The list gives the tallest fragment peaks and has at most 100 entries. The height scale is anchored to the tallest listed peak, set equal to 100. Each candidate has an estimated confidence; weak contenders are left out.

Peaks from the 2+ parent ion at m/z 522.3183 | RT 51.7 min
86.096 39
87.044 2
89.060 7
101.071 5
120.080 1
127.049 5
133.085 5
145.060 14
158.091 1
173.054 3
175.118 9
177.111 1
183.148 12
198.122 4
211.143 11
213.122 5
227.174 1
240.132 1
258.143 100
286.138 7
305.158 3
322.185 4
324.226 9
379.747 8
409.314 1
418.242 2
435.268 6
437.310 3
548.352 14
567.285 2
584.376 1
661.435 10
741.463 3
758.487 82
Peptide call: [Carbamidomethyl]-DLPLLLFR
ID confidence: 0.80
Other candidates: D[Carbamidomethyl]LPLLLFR (prob. 0.10)
Organism: Homo sapiens
Interpreted peaks (top candidate): 86.10 imm. L/I, 120.08 imm. F, 145.06 a1, 158.09 y1-NH3, 173.05 b1, 175.12 y1, 183.15 int LP-CO, 211.14 int LP, 227.17 int LL, 258.14 a2, 286.14 b2, 305.16 y2-NH3, 322.19 y2, 324.23 int LPL, 379.75 y6++, 418.24 y3-NH3, 435.27 y3, 437.31 int LPLL, 548.35 y4, 584.38 int PLLLF, 661.44 y5, 741.46 y6-NH3, 758.49 y6

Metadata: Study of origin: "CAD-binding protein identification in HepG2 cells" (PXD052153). The sample derives from Homo sapiens. Sample details: strain: HepG2; material: cell lysate; genotype: stable expression of FLAG-tagged CAD; treatment: pull-down with bait FLAG-CAD; extract: anti-FLAG M2 affinity purification, on-bead tryptic digest. Protein cleavage by trypsin. Note that the data were acquired on Q Exactive with HCD fragmentation.